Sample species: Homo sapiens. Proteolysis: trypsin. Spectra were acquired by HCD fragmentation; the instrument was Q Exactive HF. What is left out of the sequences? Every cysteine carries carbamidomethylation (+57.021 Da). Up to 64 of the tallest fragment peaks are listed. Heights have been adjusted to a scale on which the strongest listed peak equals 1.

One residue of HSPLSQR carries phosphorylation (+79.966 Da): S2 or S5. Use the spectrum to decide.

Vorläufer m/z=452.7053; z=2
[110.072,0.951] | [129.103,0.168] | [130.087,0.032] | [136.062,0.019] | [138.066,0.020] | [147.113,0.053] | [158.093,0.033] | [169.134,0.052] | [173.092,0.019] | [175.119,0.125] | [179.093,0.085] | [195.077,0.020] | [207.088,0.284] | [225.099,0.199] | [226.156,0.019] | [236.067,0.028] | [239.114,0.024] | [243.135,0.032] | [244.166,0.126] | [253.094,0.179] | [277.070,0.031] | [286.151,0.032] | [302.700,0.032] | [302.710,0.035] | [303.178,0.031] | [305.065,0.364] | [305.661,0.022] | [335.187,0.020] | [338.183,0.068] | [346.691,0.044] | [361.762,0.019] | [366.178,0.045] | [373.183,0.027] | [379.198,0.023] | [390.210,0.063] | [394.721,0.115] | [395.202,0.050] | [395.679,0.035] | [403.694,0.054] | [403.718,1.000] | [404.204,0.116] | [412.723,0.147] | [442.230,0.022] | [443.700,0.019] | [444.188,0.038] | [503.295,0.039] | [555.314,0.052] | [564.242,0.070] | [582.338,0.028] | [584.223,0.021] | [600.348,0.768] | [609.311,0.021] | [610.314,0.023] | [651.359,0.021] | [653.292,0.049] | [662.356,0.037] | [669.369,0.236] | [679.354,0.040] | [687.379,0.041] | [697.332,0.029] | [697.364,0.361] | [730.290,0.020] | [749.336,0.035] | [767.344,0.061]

The modification is on S2: HS[Phospho]PLSQR. Judged by b2 at 305.065, y3 at 390.210 and y5 at 600.348, the fit is to S2 and not to S5.

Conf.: near certain, 99%
Explained peaks: 110.07 imm(H), 158.09 y1-NH3, 175.12 y1, 207.09 b2-H3PO4, 277.07 a2, 286.15 y2-NH3, 303.18 y2, 305.07 b2, 335.19 y6-H3PO4++, 373.18 y3-NH3, 390.21 y3, 403.72 p-H3PO4++, 443.70 p-H2O++, 503.30 y4, 582.34 y5-H2O, 584.22 b5-H2O, 600.35 y5, 669.37 y6-H3PO4, 730.29 b6, 749.34 y6-H2O, 767.34 y6